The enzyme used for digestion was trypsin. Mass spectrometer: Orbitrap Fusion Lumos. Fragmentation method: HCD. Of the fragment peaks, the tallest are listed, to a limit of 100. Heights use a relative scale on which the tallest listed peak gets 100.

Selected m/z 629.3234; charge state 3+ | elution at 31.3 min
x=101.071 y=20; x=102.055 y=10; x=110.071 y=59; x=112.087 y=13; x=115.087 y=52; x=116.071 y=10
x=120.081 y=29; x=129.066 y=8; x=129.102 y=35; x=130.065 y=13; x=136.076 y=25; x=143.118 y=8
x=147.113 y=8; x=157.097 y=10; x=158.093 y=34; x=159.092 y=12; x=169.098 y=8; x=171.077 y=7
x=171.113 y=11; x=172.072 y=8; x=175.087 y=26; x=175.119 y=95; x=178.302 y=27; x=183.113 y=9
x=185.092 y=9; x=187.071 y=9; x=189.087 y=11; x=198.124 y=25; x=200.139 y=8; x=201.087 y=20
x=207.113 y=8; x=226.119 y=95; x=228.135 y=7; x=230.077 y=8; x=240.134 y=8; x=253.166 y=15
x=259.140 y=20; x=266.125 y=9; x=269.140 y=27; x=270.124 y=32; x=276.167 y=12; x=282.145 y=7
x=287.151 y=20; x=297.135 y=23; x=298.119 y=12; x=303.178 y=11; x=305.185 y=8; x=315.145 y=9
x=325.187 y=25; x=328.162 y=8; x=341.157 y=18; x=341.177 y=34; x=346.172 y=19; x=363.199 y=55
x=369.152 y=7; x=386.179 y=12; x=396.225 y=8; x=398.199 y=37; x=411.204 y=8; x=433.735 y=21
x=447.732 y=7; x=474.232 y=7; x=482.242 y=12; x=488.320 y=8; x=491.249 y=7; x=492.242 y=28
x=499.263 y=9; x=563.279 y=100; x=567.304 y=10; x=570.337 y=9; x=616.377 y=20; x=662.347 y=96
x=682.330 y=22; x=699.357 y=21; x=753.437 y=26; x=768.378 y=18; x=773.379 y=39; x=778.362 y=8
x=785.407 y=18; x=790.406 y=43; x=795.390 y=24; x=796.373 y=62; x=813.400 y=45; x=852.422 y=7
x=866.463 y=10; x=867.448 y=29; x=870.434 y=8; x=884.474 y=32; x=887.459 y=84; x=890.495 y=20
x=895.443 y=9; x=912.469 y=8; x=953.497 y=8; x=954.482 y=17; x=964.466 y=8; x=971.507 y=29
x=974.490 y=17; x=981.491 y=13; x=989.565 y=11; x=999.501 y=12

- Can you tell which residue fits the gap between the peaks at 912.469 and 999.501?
  They sit 87.032 apart, and that matches serine (S) (residue mass 87.032).

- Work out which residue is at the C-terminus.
  R (arginine).

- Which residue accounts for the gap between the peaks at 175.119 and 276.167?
  For a gap of 101.048, the match is threonine (T), with residue mass 101.048.

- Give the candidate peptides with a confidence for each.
  QWLRDNVSPQVAESTR [99%]

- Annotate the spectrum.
  a1 101.071 | Imm-E 102.055 | Imm-R-NH3 112.087 | internal VA-CO 143.118 | internal SP-CO 157.097 | y1-NH3 158.093 | Imm-W 159.092 | internal ST-H2O 171.077 | internal VA 171.113 | y1 175.119 | internal SP 185.092 | internal ST 189.087 | internal PQ-CO 198.124 | internal QV-CO 200.139 | internal AE 201.087 | internal PQ 226.119 | internal QV 228.135 | internal DN 230.077 | y2-NH3 259.140 | y2 276.167 | y5++ 282.145 | a2 287.151 | b2-H2O 297.135 | b2-NH3 298.119 | b2 315.145 | internal PQV 325.187 | b5-H2O++ 341.177 | y3-NH3 346.172 | y3 363.199 | internal RDN 386.179 | internal PQVA 396.225 | b6-H2O++ 398.199 | b3-NH3 411.204 | b7-H2O++ 447.732 | y4-H2O 474.232 | b8-H2O++ 491.249 | y4 492.242 | internal LRDN 499.263 | y5 563.279 | b4-NH3 567.304 | y6 662.347 | b5-NH3 682.330 | b5 699.357 | y7-NH3 773.379 | a6 785.407 | y7 790.406 | b6-H2O 795.390 | b6-NH3 796.373 | b6 813.400 | y8-NH3 870.434 | a7 884.474 | y8 887.459 | b7-NH3 895.443 | b7 912.469 | a8 971.507 | y9 974.490 | b8-H2O 981.491 | b8 999.501

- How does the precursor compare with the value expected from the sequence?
  Expected m/z 629.3220; deviation +2.2 ppm.

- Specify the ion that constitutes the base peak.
  m/z 563.279: y5, the last 5 residues (AESTR), charge 1+.